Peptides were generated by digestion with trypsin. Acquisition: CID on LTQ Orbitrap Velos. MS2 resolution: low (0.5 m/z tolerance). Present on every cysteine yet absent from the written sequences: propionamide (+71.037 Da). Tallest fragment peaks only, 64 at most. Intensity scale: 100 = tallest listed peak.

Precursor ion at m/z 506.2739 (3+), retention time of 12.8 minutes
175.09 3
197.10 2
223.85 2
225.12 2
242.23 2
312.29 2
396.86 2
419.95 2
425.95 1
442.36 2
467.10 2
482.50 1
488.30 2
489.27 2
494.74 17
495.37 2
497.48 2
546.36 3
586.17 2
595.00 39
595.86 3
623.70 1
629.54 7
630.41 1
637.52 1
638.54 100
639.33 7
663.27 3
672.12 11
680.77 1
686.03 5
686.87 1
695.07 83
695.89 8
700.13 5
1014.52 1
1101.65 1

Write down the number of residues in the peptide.
Its length is 14 residues.

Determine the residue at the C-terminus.
R, arginine.

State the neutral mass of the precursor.
The calculation (m/z − 1.00728) × 3 returns 1515.800 Da.

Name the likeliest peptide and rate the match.
KLSPAGTSTVERDR
Chance of being right: 0.99

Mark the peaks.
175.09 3 y1
197.10 2 ?
223.85 2 ?
225.12 2 b2-NH3
242.23 2 b2
312.29 2 b3-NH3
396.86 2 ?
419.95 2 ?
425.95 1 ?
442.36 2 ?
467.10 2 ?
482.50 1 ?
488.30 2 ?
489.27 2 ?
494.74 17 ?
495.37 2 ?
497.48 2 b5
546.36 3 y10++
586.17 2 ?
595.00 39 y11++
595.86 3 ?
623.70 1 ?
629.54 7 y12-H2O++
630.41 1 ?
637.52 1 ?
638.54 100 y12++
639.33 7 ?
663.27 3 ?
672.12 11 b13++
680.77 1 ?
686.03 5 y13-H2O++
686.87 1 ?
695.07 83 y13++
695.89 8 ?
700.13 5 ?
1014.52 1 ?
1101.65 1 ?